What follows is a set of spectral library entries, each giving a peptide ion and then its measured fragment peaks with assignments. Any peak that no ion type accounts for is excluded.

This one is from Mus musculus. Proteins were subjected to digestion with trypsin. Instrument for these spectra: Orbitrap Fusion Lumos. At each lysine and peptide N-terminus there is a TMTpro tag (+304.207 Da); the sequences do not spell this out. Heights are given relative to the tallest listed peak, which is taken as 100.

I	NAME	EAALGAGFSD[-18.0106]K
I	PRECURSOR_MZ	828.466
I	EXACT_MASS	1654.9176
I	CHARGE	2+
Ion m/z, int, ion
1222.672, 33, y10+
1151.635, 26, y9+
1108.591, 8, b9+
1080.598, 43, y8+
1021.562, 20, b8+
993.566, 6, a8+
967.514, 96, y7+
910.492, 33, y6+
874.493, 19, b7+
839.455, 63, y5+
817.471, 41, b6+
789.474, 8, a6+
782.441, 38, y4+
746.434, 38, b5+
689.413, 59, b4+
635.366, 40, y3+
576.329, 100, b3+
548.335, 32, y2+
505.293, 63, b2+
477.296, 9, a2+
451.318, 24, y1+
434.256, 69, b1+
406.261, 15, a1+
305.213, 31, intact tag
Confidence: 0.90

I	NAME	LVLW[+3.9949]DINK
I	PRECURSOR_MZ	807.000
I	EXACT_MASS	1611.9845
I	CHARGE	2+
Ion m/z, int, ion
1195.703, 20, y7+
1162.672, 8, b7+
1096.632, 24, y6+
1048.634, 14, b6+
983.549, 24, y5+
966.520, 12, y5-NH3+
935.553, 61, b5+
820.526, 18, b4+
793.474, 22, y4+
678.448, 49, y3+
630.452, 34, b3+
602.458, 5, a3+
565.363, 42, y2+
518.261, 7, internal VLW[+3.9949]D
517.368, 86, b2+
489.371, 8, a2+
451.320, 41, y1+
419.192, 5, internal LW[+3.9949]D
418.299, 100, b1+
390.304, 28, a1+
306.108, 5, internal W[+3.9949]D
305.215, 51, intact tag
213.160, 4, internal VL
Confidence: 0.90

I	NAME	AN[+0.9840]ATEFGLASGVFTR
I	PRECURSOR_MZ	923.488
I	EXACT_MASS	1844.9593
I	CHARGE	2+
Ion m/z, int, ion
1470.722, 29, y14+
1453.704, 6, y14-NH3+
1452.704, 2, y14-H2O+
1355.695, 100, y13+
1337.682, 4, y13-H2O+
1284.660, 8, y12+
1183.609, 4, y11+
1180.624, 3, b9+
1109.580, 4, b8+
1054.568, 18, y10+
996.498, 12, b7+
939.474, 6, b6+
914.490, 5, precursor-H2O++
907.500, 7, y9+
850.475, 3, y8+
792.407, 8, b5+
737.393, 5, y7+
666.358, 6, y6+
579.325, 4, y5+
562.316, 8, b3+
491.279, 40, b2+
406.210, 4, y3-NH3+
376.252, 18, b1+
348.257, 8, a1+
305.214, 11, intact tag
276.166, 3, y2+
259.140, 3, y2-NH3+
175.119, 18, y1+
158.092, 3, y1-NH3+
120.081, 4, immonium F
Confidence: 0.99